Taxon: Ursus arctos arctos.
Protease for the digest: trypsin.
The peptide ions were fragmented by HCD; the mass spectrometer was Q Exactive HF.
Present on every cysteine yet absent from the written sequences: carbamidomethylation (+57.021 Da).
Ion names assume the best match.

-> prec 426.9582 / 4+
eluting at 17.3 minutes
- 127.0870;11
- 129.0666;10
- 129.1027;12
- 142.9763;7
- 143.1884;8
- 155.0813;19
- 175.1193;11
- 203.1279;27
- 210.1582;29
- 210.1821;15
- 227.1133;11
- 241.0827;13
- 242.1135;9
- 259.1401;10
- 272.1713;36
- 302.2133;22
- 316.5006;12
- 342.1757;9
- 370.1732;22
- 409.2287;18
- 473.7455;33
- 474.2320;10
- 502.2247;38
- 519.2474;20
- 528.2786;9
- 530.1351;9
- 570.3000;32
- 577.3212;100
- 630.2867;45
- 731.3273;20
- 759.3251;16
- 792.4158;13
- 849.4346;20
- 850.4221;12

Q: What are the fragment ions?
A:
175.1193  y1
272.1713  y2
409.2287  y3
577.3212  y5
792.4158  y7
849.4346  y8
473.7455  y9++
731.3273  y13++
502.2247  b4
630.2867  b5
759.3251  b6
227.1133  b2-NH3
474.2320  a4
127.0870  internal-PG-CO
155.0813  internal-PG
242.1135  internal-PGS
370.1732  internal-PGSQ

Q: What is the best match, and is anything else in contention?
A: SREEQEPGSQPAHPR
Certainty: 99%